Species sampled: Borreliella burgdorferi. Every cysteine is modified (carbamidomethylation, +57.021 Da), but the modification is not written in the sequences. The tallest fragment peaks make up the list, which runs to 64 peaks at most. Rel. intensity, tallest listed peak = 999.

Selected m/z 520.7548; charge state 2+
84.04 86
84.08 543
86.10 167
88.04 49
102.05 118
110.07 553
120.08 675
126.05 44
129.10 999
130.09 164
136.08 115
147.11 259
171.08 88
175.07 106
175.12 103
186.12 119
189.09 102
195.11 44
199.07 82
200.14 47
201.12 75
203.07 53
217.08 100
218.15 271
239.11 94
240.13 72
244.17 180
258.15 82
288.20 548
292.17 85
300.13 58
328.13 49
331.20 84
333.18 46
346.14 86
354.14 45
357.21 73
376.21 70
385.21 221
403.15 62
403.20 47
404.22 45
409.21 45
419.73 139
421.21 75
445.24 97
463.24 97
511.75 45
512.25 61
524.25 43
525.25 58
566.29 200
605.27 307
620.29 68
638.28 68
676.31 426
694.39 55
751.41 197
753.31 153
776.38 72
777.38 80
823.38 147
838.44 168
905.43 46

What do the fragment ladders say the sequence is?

The precursor at m/z 520.7548, charge 2+, has a neutral mass of 1039.495 Da.

y series | from C-terminus | start H2O + H+ (19.018):
y1 175.12: +156.10 = R
y2 288.20: +113.08 = L/I
y4 566.29: +278.09 = a gap, perhaps D + Y, or F + M, or M + M(+15.99)
y5 694.39: +128.10 = K
y6 751.41: +57.02 = G
y7 838.44: +87.03 = S
Subtracting the last y ion from MH+: 202.06 = a gap, perhaps A + M, or D + S

b ladder, starting at 1.007 for a proton, read from the N-terminus:
b2 203.07: +202.06 = a gap, perhaps A + M, or D + S
b(n) 638.28: +435.21 = unidentified residues
b(n) 753.31: +115.03 = D
(MH+ - H2O) less the final b ion: 269.18 = a gap, perhaps L/I + R

From b 638.28, y 566.29 and the neutral mass: 163.06 = Y

Together the steps give <gap 202.06>SGKYDLR, with each open stretch written as its mass. L = Leu or Ile.

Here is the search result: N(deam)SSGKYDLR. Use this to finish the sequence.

Gap 202.06 -> N(deam)S (202.059)
Its calculated mass is 1039.493 Da, and the precursor gives 1039.495.

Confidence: 99%
Assigned peaks: [(84.08, "imm(K-17)"), (86.10, "imm(L/I)"), (88.04, "a1"), (136.08, "imm(Y)"), (175.07, "a2"), (175.12, "y1"), (203.07, "b2"), (288.20, "y2"), (376.21, "y6(2+)"), (419.73, "y7(2+)"), (463.24, "y8(2+)"), (511.75, "precursor-18(2+)"), (566.29, "y4"), (638.28, "b6"), (694.39, "y5"), (751.41, "y6"), (753.31, "b7"), (838.44, "y7")]